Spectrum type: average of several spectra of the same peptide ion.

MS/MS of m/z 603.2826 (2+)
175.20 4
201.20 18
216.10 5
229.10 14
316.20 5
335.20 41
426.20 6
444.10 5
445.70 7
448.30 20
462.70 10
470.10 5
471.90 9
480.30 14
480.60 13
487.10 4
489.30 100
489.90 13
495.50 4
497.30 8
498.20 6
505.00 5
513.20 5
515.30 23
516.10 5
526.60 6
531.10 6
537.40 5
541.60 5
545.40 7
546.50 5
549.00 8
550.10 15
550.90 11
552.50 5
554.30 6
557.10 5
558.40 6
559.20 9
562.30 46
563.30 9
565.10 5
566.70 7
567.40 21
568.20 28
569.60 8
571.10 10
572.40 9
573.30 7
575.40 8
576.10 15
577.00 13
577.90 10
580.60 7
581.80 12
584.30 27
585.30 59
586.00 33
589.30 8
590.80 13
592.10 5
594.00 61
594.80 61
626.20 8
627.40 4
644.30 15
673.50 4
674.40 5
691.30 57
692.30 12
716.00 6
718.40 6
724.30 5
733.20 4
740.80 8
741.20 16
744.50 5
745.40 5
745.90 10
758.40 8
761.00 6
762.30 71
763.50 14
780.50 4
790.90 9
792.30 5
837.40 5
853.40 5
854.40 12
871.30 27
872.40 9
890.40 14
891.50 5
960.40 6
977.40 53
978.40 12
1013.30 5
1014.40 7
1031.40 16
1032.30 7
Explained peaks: 175.20 [y_1]; 335.20 [y_2]; 448.30 [y_3]; 562.30 [y_4]; 691.30 [y_5]; 762.30 [y_6]; 890.40 [y_7]; 445.70 [y_7²⁺]; 977.40 [y_8]; 489.30 [y_8²⁺]; 229.10 [b_2]; 316.20 [b_3]; 444.10 [b_4]; 515.30 [b_5]; 644.30 [b_6]; 758.40 [b_7]; 871.30 [b_8]; 1031.40 [b_9]; 745.40 [y_6-NH3]; 960.40 [y_8-NH3]; 426.20 [b_4-H2O]; 497.30 [b_5-H2O]; 626.20 [b_6-H2O]; 741.20 [b_7-NH3]; 853.40 [b_8-H2O]; 854.40 [b_8-NH3]; 1014.40 [b_9-NH3]; 201.20 [a_2]; 594.00 [prec-H2O²⁺]; 563.30 [y_4 isotope]; 692.30 [y_5 isotope]; 891.50 [y_7 isotope]; 978.40 [y_8 isotope]; 1032.30 [b_9 isotope]
Likeliest peptide: DISQAENLC[Carbamidomethyl]R [confident]
Modifications: carbamidomethylation on C9 | Molecular formula: C47H80N16O19S | Matched intensity: 52% | Bond coverage: 8 of 9 | Source protein: Probable mitochondrial import receptor subunit tom70 (tom70, O14217) | Order not shown by the fragments: D1-I2

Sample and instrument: The sample was taken from Schizosaccharomyces pombe. Precursor fragmentation: CID. The fragment scans are low resolution (about ±0.5 m/z).